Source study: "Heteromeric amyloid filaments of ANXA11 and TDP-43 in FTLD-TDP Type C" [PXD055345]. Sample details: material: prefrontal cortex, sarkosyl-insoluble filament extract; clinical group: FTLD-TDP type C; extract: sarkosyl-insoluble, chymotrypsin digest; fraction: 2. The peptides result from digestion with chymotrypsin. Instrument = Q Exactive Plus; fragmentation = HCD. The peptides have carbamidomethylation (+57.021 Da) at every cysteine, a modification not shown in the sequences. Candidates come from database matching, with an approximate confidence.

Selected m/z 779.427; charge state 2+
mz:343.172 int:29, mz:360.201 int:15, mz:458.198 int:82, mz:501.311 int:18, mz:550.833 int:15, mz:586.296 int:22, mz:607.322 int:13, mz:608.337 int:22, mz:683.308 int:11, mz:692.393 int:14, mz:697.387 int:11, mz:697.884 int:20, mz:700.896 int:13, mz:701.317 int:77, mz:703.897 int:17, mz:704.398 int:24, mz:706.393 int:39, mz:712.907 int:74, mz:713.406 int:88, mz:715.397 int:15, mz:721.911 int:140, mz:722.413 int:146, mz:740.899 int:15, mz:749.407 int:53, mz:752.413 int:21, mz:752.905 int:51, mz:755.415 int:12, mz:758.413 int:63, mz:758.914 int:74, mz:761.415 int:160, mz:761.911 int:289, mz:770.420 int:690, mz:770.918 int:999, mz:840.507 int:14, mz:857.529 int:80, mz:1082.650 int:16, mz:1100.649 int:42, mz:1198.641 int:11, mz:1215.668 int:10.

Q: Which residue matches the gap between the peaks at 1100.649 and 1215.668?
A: They sit 115.019 apart, and that matches aspartate (D) (residue mass 115.027).

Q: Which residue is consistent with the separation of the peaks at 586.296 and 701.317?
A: The gap amounts to 115.021; the matching residue is aspartate (D) at residue mass 115.027.

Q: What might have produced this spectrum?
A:
1. DARDKDSIRRVVQ (prob. 99%)

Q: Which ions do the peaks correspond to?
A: 770.918 precursor-NH3^2 | 770.420 precursor-H2O^2 | 722.413 y12^2 13C | 721.911 y12^2 | 713.406 y12-NH3^2 | 458.198 b4 | 857.529 y7 | 701.317 b6 | 712.907 y12-H2O^2 | 1100.649 y9 | 706.393 b12^2 | 343.172 b3 | 608.337 y10^2 | 586.296 b5 | 697.884 b12-NH3^2 | 501.311 y4 | 1082.650 y9-H2O | 550.833 y9^2 | 840.507 y7-NH3 | 607.322 b10^2 | 683.308 b6-H2O | 697.387 b12-H2O^2 | 1198.641 y10-NH3 | 1215.668 y10

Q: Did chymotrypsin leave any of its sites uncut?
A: No, none.